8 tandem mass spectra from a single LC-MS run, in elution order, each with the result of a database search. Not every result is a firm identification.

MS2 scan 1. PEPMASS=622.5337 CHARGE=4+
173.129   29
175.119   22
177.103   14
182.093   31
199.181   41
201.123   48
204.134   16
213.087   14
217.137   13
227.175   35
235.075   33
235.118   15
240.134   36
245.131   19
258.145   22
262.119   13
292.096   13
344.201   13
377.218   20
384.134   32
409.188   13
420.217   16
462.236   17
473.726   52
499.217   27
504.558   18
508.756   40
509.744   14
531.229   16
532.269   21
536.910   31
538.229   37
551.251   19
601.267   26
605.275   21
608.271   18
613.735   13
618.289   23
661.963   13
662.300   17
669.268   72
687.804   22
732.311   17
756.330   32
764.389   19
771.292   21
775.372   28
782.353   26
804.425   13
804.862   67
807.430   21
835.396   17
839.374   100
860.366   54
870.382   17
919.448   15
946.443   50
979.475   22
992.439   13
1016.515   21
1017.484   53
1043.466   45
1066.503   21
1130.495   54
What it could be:
1. M(+15.99)SGLVMLMPHGYEGQGPEHSSAR - 0.80
2. MSGLVM(+15.99)LMPHGYEGQGPEHSSAR - 0.05
From protein: 2-oxoglutarate dehydrogenase E1 component (Pden_0555, A1AZH3)
Species: Paracoccus denitrificans
What each peak is for the first candidate: 175.12 -> y1+, 235.08 -> b2+, 292.10 -> b3+, 420.22 -> y4+, 504.56 -> y14+++, 536.91 -> y15+++, 618.29 -> y17+++, 661.96 -> y18+++, 662.30 -> y18+++ M+1, 687.80 -> y13++, 756.33 -> y14++, 804.86 -> y15++, 870.38 -> y16++, 992.44 -> y18++

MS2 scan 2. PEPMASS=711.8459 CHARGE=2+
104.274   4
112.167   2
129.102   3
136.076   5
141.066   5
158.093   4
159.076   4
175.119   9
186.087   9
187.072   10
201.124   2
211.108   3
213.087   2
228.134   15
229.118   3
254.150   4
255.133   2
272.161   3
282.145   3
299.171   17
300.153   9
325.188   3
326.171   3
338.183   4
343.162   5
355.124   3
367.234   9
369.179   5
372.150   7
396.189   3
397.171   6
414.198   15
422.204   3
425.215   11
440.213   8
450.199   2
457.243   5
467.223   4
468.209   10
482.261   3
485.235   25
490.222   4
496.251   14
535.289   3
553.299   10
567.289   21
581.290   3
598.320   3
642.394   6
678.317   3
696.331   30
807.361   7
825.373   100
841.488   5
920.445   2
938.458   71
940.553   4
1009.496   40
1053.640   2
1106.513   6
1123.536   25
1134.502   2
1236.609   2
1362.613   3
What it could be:
1. ADLNAIEEAASYR - 0.99
Calculated monoisotopic mass: 1421.6787 Da
From protein: ParB-like partition protein (Pden_0007, A1AXY0)
Species: Paracoccus denitrificans
What each peak is: 136.08 -> immonium Y, 158.09 -> y1-NH3+, 159.08 -> a2+, 175.12 -> y1+, 186.09 -> internal NA, 187.07 -> b2+, 201.12 -> internal DL-CO, 228.13 -> internal LN, 229.12 -> internal DL, 272.16 -> a3+, 282.15 -> b3-H2O+, 299.17 -> internal LNA, 300.15 -> b3+, 338.18 -> y2+, 343.16 -> internal DLN, 396.19 -> b4-H2O+, 397.17 -> b4-NH3+, 414.20 -> b4+, 425.22 -> y3+, 457.24 -> a5+, 467.22 -> b5-H2O+, 468.21 -> b5-NH3+, 485.24 -> b5+, 496.25 -> y4+, 567.29 -> y5+, 581.29 -> b6-NH3+, 598.32 -> b6+, 678.32 -> y6-H2O+, 696.33 -> y6+, 807.36 -> y7-H2O+, 825.37 -> y7+, 920.45 -> y8-H2O+, 938.46 -> y8+, 1009.50 -> y9+, 1106.51 -> y10-NH3+, 1123.54 -> y10+
Probably co-isolated: NEHKPGNMAVLVQAPVTGLR, 3+, precursor 711.05. Ions: 642.39 -> y6+, 841.49 -> y8+, 940.55 -> y9+, 1053.64 -> y10+

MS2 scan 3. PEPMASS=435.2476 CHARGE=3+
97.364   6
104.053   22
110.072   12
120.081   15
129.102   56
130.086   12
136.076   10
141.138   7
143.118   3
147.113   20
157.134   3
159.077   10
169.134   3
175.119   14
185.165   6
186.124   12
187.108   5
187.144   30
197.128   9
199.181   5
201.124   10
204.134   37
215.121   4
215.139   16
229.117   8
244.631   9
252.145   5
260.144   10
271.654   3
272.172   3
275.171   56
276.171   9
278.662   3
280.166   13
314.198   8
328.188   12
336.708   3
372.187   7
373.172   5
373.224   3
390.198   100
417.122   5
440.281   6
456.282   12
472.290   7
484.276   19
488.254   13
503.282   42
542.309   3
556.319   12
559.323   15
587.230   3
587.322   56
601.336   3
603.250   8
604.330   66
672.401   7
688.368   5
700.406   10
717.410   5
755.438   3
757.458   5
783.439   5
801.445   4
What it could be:
1. MKLDVITLDAGK - 0.99
Calculated monoisotopic mass: 1302.7217 Da
From protein: Large ribosomal subunit protein uL4 (rplD, A1B028)
Species: Paracoccus denitrificans
What each peak is: 104.05 -> immonium M, 129.10 -> y1-H2O+, 130.09 -> y1-NH3+, 147.11 -> y1+, 186.12 -> y2-H2O+, 187.11 -> y2-NH3+, 187.14 -> internal IT-CO, 197.13 -> internal IT-H2O, 201.12 -> internal LD-CO, 204.13 -> y2+, 215.14 -> internal IT, 229.12 -> internal LD, 244.63 -> b4++, 252.15 -> y5++, 260.14 -> b2+, 275.17 -> y3+, 328.19 -> internal LDV, 372.19 -> y4-H2O+, 373.17 -> y4-NH3+, 373.22 -> b3+, 390.20 -> y4+, 456.28 -> internal KLDV, 488.25 -> b4+, 503.28 -> y5+, 559.32 -> a5+, 587.32 -> b5+, 604.33 -> y6+, 700.41 -> b6+, 717.41 -> y7+, 783.44 -> b7-H2O+

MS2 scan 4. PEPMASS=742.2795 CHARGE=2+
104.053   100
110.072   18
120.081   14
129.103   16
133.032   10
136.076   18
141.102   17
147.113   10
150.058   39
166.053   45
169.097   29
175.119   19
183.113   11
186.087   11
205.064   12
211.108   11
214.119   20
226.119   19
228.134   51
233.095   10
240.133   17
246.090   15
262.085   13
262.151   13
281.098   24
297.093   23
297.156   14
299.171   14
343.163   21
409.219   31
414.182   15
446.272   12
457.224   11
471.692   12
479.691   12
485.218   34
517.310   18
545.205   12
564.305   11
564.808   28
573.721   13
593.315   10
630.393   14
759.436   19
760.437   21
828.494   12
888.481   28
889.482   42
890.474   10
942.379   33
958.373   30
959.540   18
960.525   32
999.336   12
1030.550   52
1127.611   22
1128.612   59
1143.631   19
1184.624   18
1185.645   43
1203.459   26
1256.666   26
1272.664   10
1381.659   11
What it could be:
1. APAGGMPDMGGM(+15.99)GGMM - 0.50
2. APAGGMPDM(+15.99)GGMGGMM - 0.40
From protein: Chaperonin GroEL (groEL1, A1B877)
Species: Paracoccus denitrificans
What each peak is for the first candidate: 104.05 -> immonium M, 141.10 -> a2+, 150.06 -> y1+, 169.10 -> b2+, 186.09 -> internal AGG, 226.12 -> internal PAG, 240.13 -> b3+, 246.09 -> internal GGM, 262.09 -> internal GGM(+15.99), 281.10 -> y2+, 297.16 -> b4+, 414.18 -> internal PAGGM, 457.22 -> a6+, 485.22 -> b6+, 942.38 -> b11+, 999.34 -> y10+, 1203.46 -> b14+

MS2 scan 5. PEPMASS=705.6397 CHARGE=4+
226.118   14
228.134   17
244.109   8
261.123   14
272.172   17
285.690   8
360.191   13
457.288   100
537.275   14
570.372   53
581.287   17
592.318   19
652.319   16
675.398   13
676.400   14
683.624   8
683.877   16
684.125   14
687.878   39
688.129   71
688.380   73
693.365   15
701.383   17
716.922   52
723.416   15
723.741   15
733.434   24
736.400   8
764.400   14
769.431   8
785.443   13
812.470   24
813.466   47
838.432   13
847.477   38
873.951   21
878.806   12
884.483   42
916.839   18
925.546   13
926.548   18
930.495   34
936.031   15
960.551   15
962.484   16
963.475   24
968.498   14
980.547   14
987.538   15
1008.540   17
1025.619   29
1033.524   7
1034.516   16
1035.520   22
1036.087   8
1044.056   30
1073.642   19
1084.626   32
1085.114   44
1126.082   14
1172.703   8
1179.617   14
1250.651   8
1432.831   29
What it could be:
1. APGAFAHPTVTTVHPYVLLNYLGKPR - 0.99
Calculated monoisotopic mass: 2818.5283 Da
From protein: Oligoendopeptidase, pepF/M3 family (Pden_1832, A1B335)
Species: Paracoccus denitrificans
What each peak is: 226.12 -> b3+, 228.13 -> internal LN, 261.12 -> internal PY, 272.17 -> y2+, 285.69 -> y5++, 360.19 -> internal PYV, 457.29 -> y4+, 570.37 -> y5+, 581.29 -> internal PGAFAH, 652.32 -> b7+, 687.88 -> y25++++, 688.13 -> y25++++ M+1, 688.38 -> y25++++ M+2, 701.38 -> parent-NH3++++, 716.92 -> y12++, 723.42 -> y19+++, 733.43 -> y6+, 785.44 -> y13++, 847.48 -> y7+, 873.95 -> b17++, 884.48 -> y24+++, 916.84 -> y25+++, 930.50 -> b18++, 936.03 -> y16++, 1036.09 -> y18++, 1044.06 -> b20++, 1073.64 -> y9+, 1172.70 -> y10+, 1250.65 -> b13+, 1432.83 -> y12+

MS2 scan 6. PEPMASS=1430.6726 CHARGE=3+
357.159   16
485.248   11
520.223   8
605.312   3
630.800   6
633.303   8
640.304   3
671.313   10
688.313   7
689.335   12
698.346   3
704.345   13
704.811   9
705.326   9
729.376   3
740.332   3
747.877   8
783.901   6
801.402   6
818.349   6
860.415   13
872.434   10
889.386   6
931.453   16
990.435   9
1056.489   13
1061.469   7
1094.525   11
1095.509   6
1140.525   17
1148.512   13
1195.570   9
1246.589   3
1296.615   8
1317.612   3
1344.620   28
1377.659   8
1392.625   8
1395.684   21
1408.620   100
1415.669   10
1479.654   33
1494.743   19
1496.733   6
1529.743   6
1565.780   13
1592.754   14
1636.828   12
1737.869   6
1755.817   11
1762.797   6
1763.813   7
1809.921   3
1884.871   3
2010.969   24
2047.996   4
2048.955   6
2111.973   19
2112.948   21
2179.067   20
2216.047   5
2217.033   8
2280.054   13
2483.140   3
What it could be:
1. KLEETGAMAYTTVVAATASDPAPMQYLAPYSATAM(+15.99)GEYFR - 0.99
Calculated monoisotopic mass: 4289.0007 Da
From protein: ATP synthase subunit alpha (atpA, A1B8N8)
Species: Paracoccus denitrificans
What each peak is: 357.16 -> internal PMQ, 485.25 -> y3+, 520.22 -> internal PMQY, 633.30 -> internal PMQYL, 640.30 -> b12-NH3++, 671.31 -> y5+, 688.31 -> internal PAPMQY, 689.34 -> b13-H2O++, 698.35 -> b13++, 704.35 -> internal PMQYLA, 704.81 -> y12++, 729.38 -> b7+, 740.33 -> y13++, 747.88 -> b14++, 818.35 -> y6+, 860.42 -> b8+, 889.39 -> y7+, 931.45 -> b9+, 990.44 -> y8+, 1056.49 -> y18++, 1061.47 -> y9+, 1094.53 -> b10+, 1140.53 -> y20++, 1148.51 -> y10+, 1195.57 -> b11+, 1296.62 -> b12+, 1344.62 -> y12-CH4SO+, 1377.66 -> b13-H2O+, 1395.68 -> b13+, 1408.62 -> y12+, 1479.65 -> y13+, 1494.74 -> b14+, 1565.78 -> b15+, 1592.75 -> y14+, 1636.83 -> b16+, 1737.87 -> b17+, 1755.82 -> y15+, 2010.97 -> b20+, 2111.97 -> y18+, 2179.07 -> b22+, 2216.05 -> y20-CH4SO+, 2217.03 -> y20-CH4SO+ M+1, 2280.05 -> y20+

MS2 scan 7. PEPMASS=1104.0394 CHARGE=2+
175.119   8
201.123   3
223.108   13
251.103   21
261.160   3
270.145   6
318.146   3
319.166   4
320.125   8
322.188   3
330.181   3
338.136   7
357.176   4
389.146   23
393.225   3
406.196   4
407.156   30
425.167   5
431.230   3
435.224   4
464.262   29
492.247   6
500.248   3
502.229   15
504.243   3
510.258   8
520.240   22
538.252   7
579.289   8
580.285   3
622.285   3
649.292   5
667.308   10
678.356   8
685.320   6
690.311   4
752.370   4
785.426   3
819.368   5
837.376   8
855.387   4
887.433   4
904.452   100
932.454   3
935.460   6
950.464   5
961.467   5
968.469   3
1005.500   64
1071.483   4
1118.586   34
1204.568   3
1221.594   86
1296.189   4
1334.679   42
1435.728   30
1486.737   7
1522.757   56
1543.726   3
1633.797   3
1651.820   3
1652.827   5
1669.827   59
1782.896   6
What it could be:
1. SYSSIFSTLCLTPEVDAAFR - 0.90
From protein: Ribonucleoside-diphosphate reductase subunit beta (Pden_4378, A1BA98)
Species: Paracoccus denitrificans
What each peak is: 175.12 -> y1+, 201.12 -> internal SI, 223.11 -> a2+, 251.10 -> b2+, 261.16 -> internal IF, 318.15 -> internal TLC, 320.13 -> b3-H2O+, 322.19 -> y2+, 338.14 -> b3+, 357.18 -> internal VDAA, 393.23 -> y3+, 407.16 -> b4-H2O+, 425.17 -> b4+, 431.23 -> internal TLCL, 435.22 -> internal SSIF, 464.26 -> y4+, 510.26 -> a5+, 520.24 -> b5-H2O+, 538.25 -> b5+, 579.29 -> y5+, 667.31 -> b6-H2O+, 678.36 -> y6+, 685.32 -> b6+, 855.39 -> b8-H2O+, 887.43 -> y8-NH3+, 904.45 -> y8+, 968.47 -> b9-H2O+, 1005.50 -> y9+, 1071.48 -> b10-H2O+, 1118.59 -> y10+, 1204.57 -> y11-NH3+, 1221.59 -> y11+, 1334.68 -> y12+, 1435.73 -> y13+, 1522.76 -> y14+, 1651.82 -> y15-H2O+, 1652.83 -> y15-H2O+ M+1, 1669.83 -> y15+, 1782.90 -> y16+

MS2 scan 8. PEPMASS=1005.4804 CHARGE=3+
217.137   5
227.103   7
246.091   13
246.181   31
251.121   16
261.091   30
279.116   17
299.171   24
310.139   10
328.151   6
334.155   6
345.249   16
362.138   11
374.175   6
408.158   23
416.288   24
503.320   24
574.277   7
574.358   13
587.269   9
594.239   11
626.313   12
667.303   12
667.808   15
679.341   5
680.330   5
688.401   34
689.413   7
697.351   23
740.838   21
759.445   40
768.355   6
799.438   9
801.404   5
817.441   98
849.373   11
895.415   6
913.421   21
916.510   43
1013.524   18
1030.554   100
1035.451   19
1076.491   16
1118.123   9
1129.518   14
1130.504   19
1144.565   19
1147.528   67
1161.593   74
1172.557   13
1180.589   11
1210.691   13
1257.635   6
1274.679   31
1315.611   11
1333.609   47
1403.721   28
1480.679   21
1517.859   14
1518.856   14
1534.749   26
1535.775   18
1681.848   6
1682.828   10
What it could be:
1. LANPETASEYAWFMELMNVENASAVVK - 0.99
Calculated monoisotopic mass: 3013.4201 Da
What each peak is: 227.10 -> internal PE, 246.09 -> internal MN, 246.18 -> y2+, 251.12 -> internal FM-CO, 261.09 -> internal ME, 279.12 -> internal FM, 299.17 -> b3+, 310.14 -> internal PET-H2O, 328.15 -> internal PET, 334.16 -> internal WF, 345.25 -> y3+, 374.18 -> internal MEL, 408.16 -> internal FME, 416.29 -> y4+, 503.32 -> y5+, 574.36 -> y6+, 594.24 -> internal WFME, 626.31 -> b6+, 679.34 -> b7-H2O+, 680.33 -> b7-NH3+, 688.40 -> y7+, 697.35 -> b7+, 799.44 -> y8-H2O+, 817.44 -> y8+, 895.42 -> b9-H2O+, 913.42 -> b9+, 916.51 -> y9+, 1013.52 -> y10-NH3+, 1030.55 -> y10+, 1076.49 -> b10+, 1129.52 -> b11-H2O+, 1130.50 -> b11-NH3+, 1144.57 -> y11-NH3+, 1147.53 -> b11+, 1161.59 -> y11+, 1274.68 -> y12+, 1333.61 -> b12+, 1403.72 -> y13+, 1480.68 -> b13+, 1534.75 -> y14+

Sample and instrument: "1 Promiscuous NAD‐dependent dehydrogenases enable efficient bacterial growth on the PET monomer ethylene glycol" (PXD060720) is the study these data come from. Organism(s): Paracoccus denitrificans SD1. The sample: material: cells. Proteins were proteolysed with trypsin. The fragmentation method was HCD, and the measurements were made on Orbitrap Exploris 480.